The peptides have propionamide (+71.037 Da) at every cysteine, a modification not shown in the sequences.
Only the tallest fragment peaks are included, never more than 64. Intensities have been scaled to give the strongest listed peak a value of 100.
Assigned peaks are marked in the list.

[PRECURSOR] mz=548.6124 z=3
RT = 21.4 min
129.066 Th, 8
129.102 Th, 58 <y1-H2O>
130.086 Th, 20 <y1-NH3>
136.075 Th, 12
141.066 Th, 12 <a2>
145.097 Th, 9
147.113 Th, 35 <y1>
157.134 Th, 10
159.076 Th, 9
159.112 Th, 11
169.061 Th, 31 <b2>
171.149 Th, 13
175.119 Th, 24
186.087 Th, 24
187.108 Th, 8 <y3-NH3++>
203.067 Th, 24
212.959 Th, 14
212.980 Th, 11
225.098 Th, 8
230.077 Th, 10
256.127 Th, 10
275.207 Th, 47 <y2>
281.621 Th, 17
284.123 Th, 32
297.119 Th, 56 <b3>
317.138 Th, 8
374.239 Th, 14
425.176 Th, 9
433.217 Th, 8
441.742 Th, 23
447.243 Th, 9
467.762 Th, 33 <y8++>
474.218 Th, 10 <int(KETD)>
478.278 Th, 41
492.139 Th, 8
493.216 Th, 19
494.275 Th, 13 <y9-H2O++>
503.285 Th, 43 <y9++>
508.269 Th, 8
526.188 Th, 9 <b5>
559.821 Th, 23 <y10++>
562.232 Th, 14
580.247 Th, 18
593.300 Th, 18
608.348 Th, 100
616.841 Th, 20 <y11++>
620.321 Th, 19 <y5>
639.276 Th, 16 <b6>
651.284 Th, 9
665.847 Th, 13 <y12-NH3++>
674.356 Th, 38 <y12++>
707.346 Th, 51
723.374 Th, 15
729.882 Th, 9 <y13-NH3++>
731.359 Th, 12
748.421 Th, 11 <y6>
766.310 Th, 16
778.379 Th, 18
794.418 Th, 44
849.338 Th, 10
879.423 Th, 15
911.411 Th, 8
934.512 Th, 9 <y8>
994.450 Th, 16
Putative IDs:
1. (pyro)-QGQDNLASVKETDKK, 0.99
Mods: cyclisation to pyroglutamate on the N-terminus
Molecular formula: C68H114N20O27
Precursor mass error: -0.5 ppm
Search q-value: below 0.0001
Precursor neutral mass: 1642.815 Da
Probable co-eluting peptide: HSGPNSADTANDGFVR, charge 3, m/z 548.92; its peaks: y1 175.119, b2 225.098, y4 478.278, b5 493.216, b6 580.247, y5 593.300, b7 651.284, y6 707.346, b8 766.310, y7 778.379, y9 994.450

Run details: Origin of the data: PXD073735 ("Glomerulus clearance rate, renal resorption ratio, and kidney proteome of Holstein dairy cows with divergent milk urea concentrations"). Taxon: Bos taurus. The sample: strain: German Holstein; material: kidney cortex and medulla; medium: total mixed ration, 15% crude protein. The digesting enzyme was trypsin. Acquisition instrument: Q Exactive HF.